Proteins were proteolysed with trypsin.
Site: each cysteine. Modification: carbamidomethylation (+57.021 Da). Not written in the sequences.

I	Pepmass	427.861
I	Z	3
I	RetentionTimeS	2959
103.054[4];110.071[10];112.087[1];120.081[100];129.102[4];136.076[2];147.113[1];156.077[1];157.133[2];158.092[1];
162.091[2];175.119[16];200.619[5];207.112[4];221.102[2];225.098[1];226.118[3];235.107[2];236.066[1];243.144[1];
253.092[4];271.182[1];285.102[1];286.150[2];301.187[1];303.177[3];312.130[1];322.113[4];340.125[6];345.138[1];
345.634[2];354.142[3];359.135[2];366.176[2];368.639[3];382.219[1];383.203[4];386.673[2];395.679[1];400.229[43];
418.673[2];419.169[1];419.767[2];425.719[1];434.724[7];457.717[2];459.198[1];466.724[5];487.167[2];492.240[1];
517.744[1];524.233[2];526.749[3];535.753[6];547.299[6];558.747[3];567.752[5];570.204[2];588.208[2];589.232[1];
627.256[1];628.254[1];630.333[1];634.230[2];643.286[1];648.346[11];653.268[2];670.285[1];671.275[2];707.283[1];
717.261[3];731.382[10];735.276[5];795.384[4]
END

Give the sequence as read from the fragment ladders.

The 3+ precursor ion, m/z 427.861, has neutral mass 1280.561 Da.

y series, C-terminal residue first, counted from water plus a proton (19.018):
y1 175.119: +156.101 = R
y2 303.177: +128.058 = Q
y3 400.229: +97.052 = P
y4 547.299: +147.070 = F
y5 648.346: +101.047 = T
y6 795.384: +147.038 = M(+15.99)
What is left from the last y ion to MH+: 486.18 = a stretch of undetermined residues

b ladder as read from the N-terminus, with a proton (1.007) as the base:
b2 235.107: +234.100 = a gap that may be A + Y, or F + S, or H + P (this step gives no order)
b ion 634.230: +399.123 = a stretch of undetermined residues
b ion 735.276: +101.046 = T

Given the precursor mass, the b ion at 235.107 and the y ion at 795.384 break bonds that are 252.08 apart: a gap that may be D + H (this step gives no order)

From these steps alone: <234.100><252.08>M[Oxidation]TFPQR.

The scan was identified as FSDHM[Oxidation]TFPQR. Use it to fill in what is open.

FS weighs 234.100, for the gap of 234.100.
DH weighs 252.086, for the gap of 252.08.
The whole peptide comes to 1280.561 Da, against 1280.561 measured.

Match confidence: high
Fragment ions:
110.071: imm H
112.087: imm R-17
120.081: imm F
158.092: y1-17
175.119: y1
200.619: y3(2+)
207.112: a2
225.098: int(DH-28)
226.118: int(PQ)
235.107: b2
253.092: int(DH)
285.102: int(HM[Oxidation])
286.150: y2-17
303.177: y2
322.113: int(SDH-18)
340.125: int(SDH)
359.135: b6-18(2+)
382.219: y3-18
383.203: y3-17
400.229: y3
434.724: y7-64(2+)
457.717: y7-18(2+)
466.724: y7(2+)
492.240: y8-64(2+)
524.233: y8(2+)
535.753: y9-64(2+)
547.299: y4
558.747: y9-18(2+)
567.752: y9(2+)
630.333: y5-18
634.230: b5
648.346: y5
671.275: b6-64
707.283: a6
717.261: b6-18
731.382: y6-64
735.276: b6
795.384: y6